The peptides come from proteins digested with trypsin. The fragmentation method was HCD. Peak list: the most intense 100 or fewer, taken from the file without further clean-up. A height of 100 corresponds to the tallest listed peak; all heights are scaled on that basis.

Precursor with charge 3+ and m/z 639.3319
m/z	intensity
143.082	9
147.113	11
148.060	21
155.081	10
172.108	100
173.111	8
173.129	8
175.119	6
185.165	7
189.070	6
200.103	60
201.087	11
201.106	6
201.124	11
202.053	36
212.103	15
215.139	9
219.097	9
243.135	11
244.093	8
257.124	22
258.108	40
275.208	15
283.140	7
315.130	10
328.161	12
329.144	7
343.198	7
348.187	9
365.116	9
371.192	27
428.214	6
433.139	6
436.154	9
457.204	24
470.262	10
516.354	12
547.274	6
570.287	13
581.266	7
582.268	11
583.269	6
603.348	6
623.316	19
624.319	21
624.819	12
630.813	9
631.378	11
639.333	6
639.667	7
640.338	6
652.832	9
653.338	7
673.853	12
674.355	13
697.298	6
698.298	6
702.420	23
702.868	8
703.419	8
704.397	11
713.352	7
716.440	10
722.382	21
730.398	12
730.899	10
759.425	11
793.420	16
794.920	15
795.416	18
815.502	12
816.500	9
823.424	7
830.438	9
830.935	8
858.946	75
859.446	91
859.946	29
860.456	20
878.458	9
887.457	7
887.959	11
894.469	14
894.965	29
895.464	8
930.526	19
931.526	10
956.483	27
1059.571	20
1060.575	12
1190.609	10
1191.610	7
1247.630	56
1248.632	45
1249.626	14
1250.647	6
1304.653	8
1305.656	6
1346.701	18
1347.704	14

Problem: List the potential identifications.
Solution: (cam)-AAGAELVGMEDLADQIKK
Certainty: 85%

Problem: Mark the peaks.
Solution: y1 = 147.113, a2 = 172.108, a2 isotope = 173.111, internal GM = 189.070, b2 = 200.103, internal AE = 201.087, b2 isotope = 201.106, internal EL-CO = 215.139, internal EL = 243.135, internal DQ = 244.093, b3 = 257.124, internal GAE = 258.108, y2 = 275.208, internal ADQ = 315.130, b4 = 328.161, internal AGAE = 329.144, y6-NH3^2 = 343.198, internal GAEL = 371.192, internal LADQ = 428.214, internal GMED = 433.139, b5 = 457.204, y4 = 516.354, b6 = 570.287, y11^2 = 624.319, y11^2 isotope = 624.819, y5 = 631.378, precursor^3 = 639.333, precursor^3 isotope = 639.667, y12^2 = 673.853, y12^2 isotope = 674.355, y6 = 702.420, y6 isotope = 703.419, y13^2 = 730.398, y13^2 isotope = 730.899, y14^2 = 794.920, y14^2 isotope = 795.416, y7 = 815.502, y7 isotope = 816.500, y15^2 = 830.438, y15^2 isotope = 830.935, y16^2 = 858.946, y16^2 isotope = 859.446, y16^2 2nd isotope = 859.946, y16^2 3rd isotope = 860.456, y17^2 = 894.469, y17^2 isotope = 894.965, y17^2 2nd isotope = 895.464, y8 = 930.526, y8 isotope = 931.526, y9 = 1059.571, y9 isotope = 1060.575, y10 = 1190.609, y10 isotope = 1191.610, y11 = 1247.630, y11 isotope = 1248.632, y11 2nd isotope = 1249.626, y12 = 1346.701, y12 isotope = 1347.704

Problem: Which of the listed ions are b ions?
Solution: b2, b3, b4, b5 and b6.

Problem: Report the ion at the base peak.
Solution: Assignment for m/z 172.108: a2, i.e. the first 2 residues (AA), charge 1+, minus CO.